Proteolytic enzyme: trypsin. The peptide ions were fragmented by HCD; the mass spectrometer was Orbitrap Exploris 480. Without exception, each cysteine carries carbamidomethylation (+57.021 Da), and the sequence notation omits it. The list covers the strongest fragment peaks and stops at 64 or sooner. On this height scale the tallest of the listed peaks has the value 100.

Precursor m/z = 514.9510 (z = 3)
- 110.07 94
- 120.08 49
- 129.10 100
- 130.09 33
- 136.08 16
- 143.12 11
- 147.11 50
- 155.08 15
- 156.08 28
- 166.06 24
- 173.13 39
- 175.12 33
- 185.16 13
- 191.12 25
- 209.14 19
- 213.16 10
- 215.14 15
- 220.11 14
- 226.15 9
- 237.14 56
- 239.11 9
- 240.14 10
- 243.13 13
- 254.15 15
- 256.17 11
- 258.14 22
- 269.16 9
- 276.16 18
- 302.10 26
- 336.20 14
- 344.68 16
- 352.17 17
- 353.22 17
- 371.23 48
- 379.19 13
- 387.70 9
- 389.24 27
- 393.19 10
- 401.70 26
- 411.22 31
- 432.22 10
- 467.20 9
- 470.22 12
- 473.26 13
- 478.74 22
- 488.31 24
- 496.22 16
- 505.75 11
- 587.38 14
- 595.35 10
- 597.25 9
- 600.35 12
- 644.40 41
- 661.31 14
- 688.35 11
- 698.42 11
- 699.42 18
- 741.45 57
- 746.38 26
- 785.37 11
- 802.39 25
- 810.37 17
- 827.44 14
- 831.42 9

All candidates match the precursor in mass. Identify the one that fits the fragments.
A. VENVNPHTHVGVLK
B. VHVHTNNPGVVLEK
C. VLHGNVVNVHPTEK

B
Counting the matched b and y ions gives 1 for A, 16 for B and 3 for C.

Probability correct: 99%
Peaks accounted for:
- y1-H2O, 129.10
- Imm-H, 110.07
- y7, 741.45
- b2, 237.14
- y1, 147.11
- y7 2+, 371.23
- y6, 644.40
- y1-NH3, 130.09
- y3, 389.24
- b7 2+, 401.70
- b7, 802.39
- y4, 488.31
- b9 2+, 478.74
- y2-H2O, 258.14
- a2, 209.14
- y2, 276.16
- int(PGVV), 353.22
- b6 2+, 344.68
- int(PG), 155.08
- int(PGV), 254.15
- int(LE-CO), 215.14
- b3, 336.20
- y5, 587.38
- b4, 473.26
- int(LE), 243.13
- int(VL-CO), 185.16
- b9-NH3 2+, 470.22
- b7-NH3, 785.37
- b6, 688.35
- int(GVV), 256.17
- int(VL), 213.16
- b7-NH3 2+, 393.19
- int(PGVVLE), 595.35
- int(HTNN), 467.20
- int(HT), 239.11